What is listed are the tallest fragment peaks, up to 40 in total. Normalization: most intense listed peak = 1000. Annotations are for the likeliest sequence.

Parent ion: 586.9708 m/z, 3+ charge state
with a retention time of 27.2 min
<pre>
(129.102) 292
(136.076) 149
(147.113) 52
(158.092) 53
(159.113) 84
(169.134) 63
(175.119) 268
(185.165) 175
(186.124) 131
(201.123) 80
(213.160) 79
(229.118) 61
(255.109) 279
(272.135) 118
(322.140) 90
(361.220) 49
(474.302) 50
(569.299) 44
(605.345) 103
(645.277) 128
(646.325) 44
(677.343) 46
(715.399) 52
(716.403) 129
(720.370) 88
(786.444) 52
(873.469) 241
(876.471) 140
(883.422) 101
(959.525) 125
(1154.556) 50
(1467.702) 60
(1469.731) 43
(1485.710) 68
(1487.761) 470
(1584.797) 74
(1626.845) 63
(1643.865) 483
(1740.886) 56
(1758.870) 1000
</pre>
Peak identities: 175.12 -> y1+ +R, 361.22 -> y3+ +SV, 474.30 -> y4+ +I, 605.35 -> y5+ +M, 720.37 -> y6+ +D, 876.47 -> y7+ +R, 646.33 -> y11++, 1487.76 -> y13+ +PV, 1643.87 -> y14+ +R, 272.14 -> b2+ +DR, 569.30 -> b5+ +PVT, 883.42 -> b8+ +QAD, 1154.56 -> b10+ +RD, 1485.71 -> b13+ +MIS, 158.09 -> y1-NH3+, 1626.85 -> y14-NH3+, 255.11 -> b2-NH3+, 1467.70 -> b13-H2O+, 201.12 -> int VT
Top hit: DRPVTQADRDMISVR
Confidence: 99%
Monoisotopic mass: 1757.8843 Da
Precursor error: +3.6 ppm
Matched intensity: 46%
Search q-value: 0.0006
Protein: Nitric-oxide reductase (MELA_02433, A0A564ZL32)
Stretches of unproven order: P3-V4, Q6-D8

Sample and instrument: The biological material was derived from Candidatus Methylomirabilis lanthanidiphila. Experimental condition: material: enriched S-layer patches from bioreactor enrichment culture; medium: nitrite mineral medium with methane; extract: S-layer enrichment (SDS boiling, ultracentrifugation). Digest: trypsin. Mass spectrometer used: Q Exactive.